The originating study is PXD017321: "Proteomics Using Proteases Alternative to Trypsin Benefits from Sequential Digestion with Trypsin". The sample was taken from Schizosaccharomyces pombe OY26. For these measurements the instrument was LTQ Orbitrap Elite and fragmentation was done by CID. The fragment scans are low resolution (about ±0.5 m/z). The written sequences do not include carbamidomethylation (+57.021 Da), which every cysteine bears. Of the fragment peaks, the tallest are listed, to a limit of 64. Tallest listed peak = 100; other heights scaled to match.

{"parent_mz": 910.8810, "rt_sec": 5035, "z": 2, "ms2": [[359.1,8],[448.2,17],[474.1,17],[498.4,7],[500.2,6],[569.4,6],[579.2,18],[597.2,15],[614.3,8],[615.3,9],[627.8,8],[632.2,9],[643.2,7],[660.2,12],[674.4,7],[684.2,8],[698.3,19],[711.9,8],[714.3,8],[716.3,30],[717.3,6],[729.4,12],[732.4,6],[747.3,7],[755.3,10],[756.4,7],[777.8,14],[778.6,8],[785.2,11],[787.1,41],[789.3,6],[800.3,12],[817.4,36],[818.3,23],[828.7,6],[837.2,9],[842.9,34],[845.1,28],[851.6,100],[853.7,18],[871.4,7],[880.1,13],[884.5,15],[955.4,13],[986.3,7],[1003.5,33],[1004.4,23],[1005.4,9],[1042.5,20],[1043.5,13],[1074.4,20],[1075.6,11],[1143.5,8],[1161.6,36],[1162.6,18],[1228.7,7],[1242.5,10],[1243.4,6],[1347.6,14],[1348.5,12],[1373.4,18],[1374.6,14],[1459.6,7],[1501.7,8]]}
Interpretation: DQDDWSAWTHMKAET (confidence 0.99)
Molecular formula: C78H109N21O28S
Intensity explained: 58%
Cleavages seen: 13 of 14
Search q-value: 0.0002
Protein match: Enolase 1-1 (eno101, P40370)
Location: 299-313
Measured neutral mass: 1819.747 Da
Residues whose order the peaks leave open: D1-Q2
Labelled peaks:
359.1,b_3
448.2,y_4
474.1,b_4
579.2,y_5
632.2,a_5
643.2,b_5-NH3
660.2,b_5
674.4,y_11++
698.3,y_6-H2O
716.3,y_6
717.3,y_6 isotope
747.3,b_6
787.1,b_13++
789.3,y_13++
800.3,b_7-H2O or y_7-NH3
817.4,y_7
851.6,b_14++
1003.5,y_8
1074.4,y_9
1075.6,y_9 isotope
1143.5,y_10-H2O
1161.6,y_10
1162.6,y_10 isotope
1242.5,b_10
1243.4,b_10 isotope
1347.6,y_11
1348.5,y_11 isotope
1373.4,b_11
1374.6,b_11 isotope
1501.7,b_12